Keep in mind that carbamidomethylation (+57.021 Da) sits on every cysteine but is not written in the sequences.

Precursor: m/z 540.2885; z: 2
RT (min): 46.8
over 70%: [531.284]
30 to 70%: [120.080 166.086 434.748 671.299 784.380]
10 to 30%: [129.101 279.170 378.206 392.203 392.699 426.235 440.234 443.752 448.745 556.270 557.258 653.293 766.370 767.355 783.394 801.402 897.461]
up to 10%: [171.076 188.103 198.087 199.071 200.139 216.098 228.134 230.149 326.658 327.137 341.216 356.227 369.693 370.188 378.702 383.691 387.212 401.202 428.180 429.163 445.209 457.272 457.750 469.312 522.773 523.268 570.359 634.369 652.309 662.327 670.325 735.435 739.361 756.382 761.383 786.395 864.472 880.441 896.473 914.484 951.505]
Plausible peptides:
1. QSETKNLLF	99%
Modified residues: none; Precursor error: -3.2 ppm; Explained intensity: 66%; Bonds covered: 5 of 8; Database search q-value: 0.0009; Protein: Lactotransferrin (LTF, P02788); Protein positions: 654-662; Protein's organism: Homo sapiens; Observed mass: 1078.562 Da; Stretches of unproven order: T4-L7
Peak labels: y1 = 166.086 | y2 = 279.170 | y6 = 735.435 | y7 = 864.472 | y8 = 951.505 | b2 = 216.098 | b7 = 801.402 | b7^2 = 401.202 | b8 = 914.484 | b8^2 = 457.750 | b2-H2O = 198.087 | b2-NH3 = 199.071 | b4-H2O = 428.180 | b4-NH3 = 429.163 | b5-H2O = 556.270 | b5-NH3 = 557.258 | b6-H2O = 670.325 | b6-NH3 = 671.299 | b7-H2O = 783.394 | b7-NH3 = 784.380 | b7-H2O^2 = 392.203 | b7-NH3^2 = 392.699 | b8-H2O = 896.473 | b8-NH3 = 897.461 | b8-H2O^2 = 448.745 | a2 = 188.103 | parent-H2O^2 = 531.284 | NL-CO internal = 200.139 | NL internal = 228.134 | TK internal = 230.149 | NLL internal = 341.216 | KNL internal = 356.227 | TKNL internal = 457.272 | KNLL internal = 469.312 | immonium F = 120.080

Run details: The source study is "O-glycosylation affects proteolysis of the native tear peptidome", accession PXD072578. Taxonomy: Homo sapiens. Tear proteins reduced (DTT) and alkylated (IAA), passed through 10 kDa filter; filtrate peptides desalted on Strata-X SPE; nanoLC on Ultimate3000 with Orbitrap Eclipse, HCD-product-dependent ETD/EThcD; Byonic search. Conditions of this sample: material: tear fluid; extract: endogenous peptides (10 kDa filtrate). Protease digestion: not performed. These are HCD spectra acquired on Orbitrap Eclipse.